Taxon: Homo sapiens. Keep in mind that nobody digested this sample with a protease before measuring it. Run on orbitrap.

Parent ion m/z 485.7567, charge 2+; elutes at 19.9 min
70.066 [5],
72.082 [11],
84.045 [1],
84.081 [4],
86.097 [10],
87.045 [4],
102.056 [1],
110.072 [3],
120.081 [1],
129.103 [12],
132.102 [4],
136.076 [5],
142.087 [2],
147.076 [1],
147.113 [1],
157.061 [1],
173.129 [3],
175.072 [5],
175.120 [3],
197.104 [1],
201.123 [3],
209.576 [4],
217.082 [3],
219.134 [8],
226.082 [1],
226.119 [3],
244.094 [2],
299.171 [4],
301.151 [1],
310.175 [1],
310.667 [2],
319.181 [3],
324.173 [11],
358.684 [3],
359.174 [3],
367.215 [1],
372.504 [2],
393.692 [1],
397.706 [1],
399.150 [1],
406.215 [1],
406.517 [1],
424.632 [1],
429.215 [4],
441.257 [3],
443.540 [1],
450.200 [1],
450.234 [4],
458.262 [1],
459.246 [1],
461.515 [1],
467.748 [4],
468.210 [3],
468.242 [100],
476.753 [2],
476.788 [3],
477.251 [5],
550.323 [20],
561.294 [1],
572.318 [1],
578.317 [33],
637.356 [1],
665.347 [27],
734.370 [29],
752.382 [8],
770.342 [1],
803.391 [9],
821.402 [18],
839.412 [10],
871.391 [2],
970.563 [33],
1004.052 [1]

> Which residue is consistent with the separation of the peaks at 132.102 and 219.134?
Between the peaks lies a gap of 87.032, matching serine (S), for which the residue mass is 87.032.

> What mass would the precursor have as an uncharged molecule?
M = (m/z − 1.00728) × 2 = 969.499 Da.

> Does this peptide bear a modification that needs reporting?
Negative.

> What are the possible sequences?
GRINHSSSL - 0.99

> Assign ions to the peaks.
578.32 b5, 734.37 b7-H2O, 665.35 b6, 550.32 a5, 821.40 b8-H2O, 324.17 b6-H2O++, 839.41 b8, 86.10 immonium L/I, 219.13 y2, 752.38 b7, 132.10 y1, 201.12 y2-H2O, 441.26 b4, 110.07 immonium H, 476.75 precursor-H2O++, 561.29 b5-NH3, 197.10 b2-NH3, 637.36 a6

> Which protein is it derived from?
Protein furry homolog-like (FRYL, O94915), residues 1965 to 1973.

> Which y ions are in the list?
y1 and y2.